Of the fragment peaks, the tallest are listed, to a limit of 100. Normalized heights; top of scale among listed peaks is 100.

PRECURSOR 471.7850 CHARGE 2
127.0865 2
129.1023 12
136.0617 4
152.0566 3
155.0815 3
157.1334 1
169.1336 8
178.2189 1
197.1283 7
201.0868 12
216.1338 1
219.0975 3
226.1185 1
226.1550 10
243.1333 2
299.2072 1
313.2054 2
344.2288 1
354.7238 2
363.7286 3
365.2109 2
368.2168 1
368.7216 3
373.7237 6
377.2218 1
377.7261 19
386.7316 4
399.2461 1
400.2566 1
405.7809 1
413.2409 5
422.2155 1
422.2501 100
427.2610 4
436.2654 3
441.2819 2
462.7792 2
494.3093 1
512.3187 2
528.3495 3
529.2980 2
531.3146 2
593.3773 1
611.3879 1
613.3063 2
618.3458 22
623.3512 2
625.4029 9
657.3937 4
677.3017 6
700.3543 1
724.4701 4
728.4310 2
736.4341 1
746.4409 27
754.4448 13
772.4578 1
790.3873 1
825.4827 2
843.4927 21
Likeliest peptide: VPKSKALEA [confident, 99%]
Formula: C42H75N11O13; Calculated monoisotopic mass: 941.5546 Da; Precursor mass error: +0.9 ppm; Share of listed intensity explained: 71%; Bond coverage: 7 of 8; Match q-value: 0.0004; Observed mass: 941.555 Da; Order not fixed by the main ion series: K5-A6
Peaks accounted for: a2 = 169.1336 | b2 = 197.1283 | y2-H2O = 201.0868 | int. KS = 216.1338 | y2 = 219.0975 | int. PK = 226.1550 | int. LE = 243.1333 | int. KSK = 344.2288 | y7-NH3++ = 365.2109 | y7++ = 373.7237 | int. SKAL = 400.2566 | y8-H2O++ = 413.2409 | y8++ = 422.2501 | b8++ = 427.2610 | int. PKSK = 441.2819 | precursor-H2O++ = 462.7792 | int. PKSKA = 512.3187 | y5 = 531.3146 | b6-H2O = 593.3773 | b6 = 611.3879 | y6 = 618.3458 | int. PKSKAL = 625.4029 | b7 = 724.4701 | y7-H2O = 728.4310 | y7 = 746.4409 | y8-H2O = 825.4827 | y8 = 843.4927

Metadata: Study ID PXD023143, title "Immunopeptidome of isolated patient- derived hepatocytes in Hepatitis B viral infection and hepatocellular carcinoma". Biological source: Homo sapiens. Sample details: extract: HLA-I bound peptides (immunoprecipitation). No protease step here; the peptides were measured undigested. Spectra were acquired by HCD fragmentation; the instrument was Orbitrap Fusion Lumos.